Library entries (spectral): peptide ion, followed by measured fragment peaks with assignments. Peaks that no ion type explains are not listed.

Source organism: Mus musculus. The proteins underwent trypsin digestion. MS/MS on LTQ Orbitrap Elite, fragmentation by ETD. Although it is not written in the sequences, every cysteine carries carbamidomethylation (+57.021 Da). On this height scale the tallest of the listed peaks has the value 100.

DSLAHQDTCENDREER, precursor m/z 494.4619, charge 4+
159.101 57.1 "z1"
288.144 29.6 "z2"
333.176 18.8 "c3"
344.661 14.0 "z5^2"
401.682 67.8 "z6^2"
404.215 18.1 "c4"
417.187 40.9 "z3"
466.205 26.6 "z7^2"
541.274 57.2 "c5"
573.289 25.0 "z4"
596.745 28.5 "z9^2"
669.333 45.9 "c6"
702.279 21.3 "c12^2"
702.779 25.8 "c12^2+i"
718.286 49.4 "z11^2"
780.331 31.9 "c13^2"
784.360 36.6 "c7"
786.817 18.9 "z12^2"
803.365 30.2 "z6+H"
822.335 21.3 "z13^2"
844.852 29.0 "c14^2"
878.874 13.9 "z14^2"
885.409 26.6 "c8"
909.373 73.1 "c15^2"
909.874 100.0 "c15^2+i"
932.405 16.5 "z7+H"
1045.441 25.7 "c9"
1174.481 46.2 "c10"
1193.486 16.1 "z9+H"
1308.521 21.2 "z10+H"
1436.574 19.5 "z11+H"
ID confidence: firm